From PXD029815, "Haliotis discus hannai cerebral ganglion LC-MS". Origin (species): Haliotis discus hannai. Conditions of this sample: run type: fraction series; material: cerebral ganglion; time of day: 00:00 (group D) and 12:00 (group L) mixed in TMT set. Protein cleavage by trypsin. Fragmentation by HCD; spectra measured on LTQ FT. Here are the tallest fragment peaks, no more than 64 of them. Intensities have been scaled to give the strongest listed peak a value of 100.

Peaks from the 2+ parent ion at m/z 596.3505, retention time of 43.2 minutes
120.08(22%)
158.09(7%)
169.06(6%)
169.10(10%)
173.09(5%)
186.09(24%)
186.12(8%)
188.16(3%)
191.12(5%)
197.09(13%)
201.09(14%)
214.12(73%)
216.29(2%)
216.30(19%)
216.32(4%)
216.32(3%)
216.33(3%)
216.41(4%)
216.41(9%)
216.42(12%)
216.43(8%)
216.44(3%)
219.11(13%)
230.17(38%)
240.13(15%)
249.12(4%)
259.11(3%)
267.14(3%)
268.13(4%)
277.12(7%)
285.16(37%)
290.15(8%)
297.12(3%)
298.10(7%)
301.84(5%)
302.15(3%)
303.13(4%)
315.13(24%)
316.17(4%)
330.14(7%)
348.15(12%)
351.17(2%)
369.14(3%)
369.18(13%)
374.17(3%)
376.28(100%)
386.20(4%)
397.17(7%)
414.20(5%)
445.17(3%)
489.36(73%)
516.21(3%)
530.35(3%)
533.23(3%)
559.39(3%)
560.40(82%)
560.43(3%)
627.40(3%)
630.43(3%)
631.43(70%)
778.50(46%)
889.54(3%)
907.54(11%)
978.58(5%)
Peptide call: VNAEFAALK[+229.1629] (0.99)
Chemical formula: C52[13C]4H91N12[15N]O15
Calculated monoisotopic mass: 1190.6862 Da
Mass error: +0.2 ppm
Matched intensity: 82%
Bonds covered: 7 of 8
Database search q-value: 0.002
Observed mass: 1190.686 Da
Fragment matches: 120.08: immonium F, 158.09: int. NA-CO, 173.09: int. AE-CO, 186.09: int. NA, 186.12: a2, 191.12: int. FA-CO, 197.09: b2-NH3, 201.09: int. AE, 214.12: b2, 219.11: int. FA, 230.17: tag ion, 249.12: int. EF-CO, 259.11: int. EF-H2O, 267.14: b3-H2O, 268.13: b3-NH3, 277.12: int. EF, 285.16: b3, 290.15: int. FAA, 297.12: int. NAE-H2O, 315.13: int. NAE, 330.14: int. AEF-H2O, 348.15: int. AEF, 376.28: y1, 386.20: a4, 397.17: b4-NH3, 414.20: b4, 489.36: y2, 560.40: y3, 631.43: y4, 778.50: y5, 889.54: y6-H2O, 907.54: y6, 978.58: y7